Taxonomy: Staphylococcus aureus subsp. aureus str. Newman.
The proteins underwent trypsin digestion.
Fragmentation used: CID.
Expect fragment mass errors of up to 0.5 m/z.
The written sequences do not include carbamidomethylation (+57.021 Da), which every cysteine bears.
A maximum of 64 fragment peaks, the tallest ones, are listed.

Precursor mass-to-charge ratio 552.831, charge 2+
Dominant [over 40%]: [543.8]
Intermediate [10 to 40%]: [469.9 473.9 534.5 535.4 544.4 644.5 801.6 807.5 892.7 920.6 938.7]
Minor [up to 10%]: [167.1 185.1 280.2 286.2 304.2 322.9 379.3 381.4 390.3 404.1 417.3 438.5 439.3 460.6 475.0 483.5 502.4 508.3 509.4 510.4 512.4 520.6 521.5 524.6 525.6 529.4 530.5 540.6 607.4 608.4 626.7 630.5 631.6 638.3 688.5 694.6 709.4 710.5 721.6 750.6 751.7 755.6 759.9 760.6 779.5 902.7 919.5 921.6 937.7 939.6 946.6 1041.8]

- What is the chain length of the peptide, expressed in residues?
  The peptide has 8 residues.

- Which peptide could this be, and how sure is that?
  R(+10)HLLNYLR(+10)
Confidence: confident, 99%

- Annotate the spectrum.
  p-H2O^2+ 543.8; y7 938.7; b7 920.6; y6 801.6; b5 644.5; y7^2+ 469.9; a7 892.7; b6 807.5; y5 688.5; b4 530.5; y1 185.1; y7 isotope 939.6; b4-H2O 512.4; a4 502.4; b2 304.2; b2-H2O 286.2; b3 417.3

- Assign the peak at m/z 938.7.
  The peak at m/z 938.7 is y7: the last 7 residues (HLLNYLR), charge 1+.